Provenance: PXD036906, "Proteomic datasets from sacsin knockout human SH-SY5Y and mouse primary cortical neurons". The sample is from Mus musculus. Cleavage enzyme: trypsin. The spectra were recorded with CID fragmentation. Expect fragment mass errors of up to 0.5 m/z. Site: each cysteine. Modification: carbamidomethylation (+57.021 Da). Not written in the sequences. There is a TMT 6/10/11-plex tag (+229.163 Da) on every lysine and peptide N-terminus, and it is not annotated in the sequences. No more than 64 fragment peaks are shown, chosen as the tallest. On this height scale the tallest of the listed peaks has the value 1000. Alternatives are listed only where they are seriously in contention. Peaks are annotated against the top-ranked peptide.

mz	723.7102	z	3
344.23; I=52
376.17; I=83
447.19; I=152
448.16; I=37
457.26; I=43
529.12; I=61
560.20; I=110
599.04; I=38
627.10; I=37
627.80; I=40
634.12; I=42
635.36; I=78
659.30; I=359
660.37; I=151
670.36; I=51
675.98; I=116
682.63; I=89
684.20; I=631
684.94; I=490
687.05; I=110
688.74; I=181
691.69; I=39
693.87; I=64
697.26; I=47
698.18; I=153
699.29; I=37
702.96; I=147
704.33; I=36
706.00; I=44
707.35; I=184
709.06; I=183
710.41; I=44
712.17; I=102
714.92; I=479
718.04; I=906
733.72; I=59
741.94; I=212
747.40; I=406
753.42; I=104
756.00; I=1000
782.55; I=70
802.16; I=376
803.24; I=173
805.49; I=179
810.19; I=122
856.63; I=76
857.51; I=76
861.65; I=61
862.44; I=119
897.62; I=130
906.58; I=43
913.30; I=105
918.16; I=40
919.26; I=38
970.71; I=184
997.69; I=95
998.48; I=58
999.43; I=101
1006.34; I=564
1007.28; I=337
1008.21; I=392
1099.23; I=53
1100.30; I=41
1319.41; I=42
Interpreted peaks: 756.00 b11++; 684.20 y10++; 802.16 b5; 659.30 y4; 741.94 y11++; 805.49 b12++; 803.24 b5 isotope; 447.19 y2; 660.37 y4 isotope; 897.62 b14++; 687.05 b10++ or b4; 560.20 y3; 913.30 y14++; 376.17 y1; 344.23 b1; 670.36 b4-NH3; 457.26 b2; 627.10 y9++; 448.16 y2 isotope
Likeliest peptide: NLTEDNSQNQDVIAK with a sodium ion in place of a proton (+21.982 Da); the site is not settled, probable, 90%
Protein: Ataxin-10 (Atxn10, P28658)
Protein's organism: Mus musculus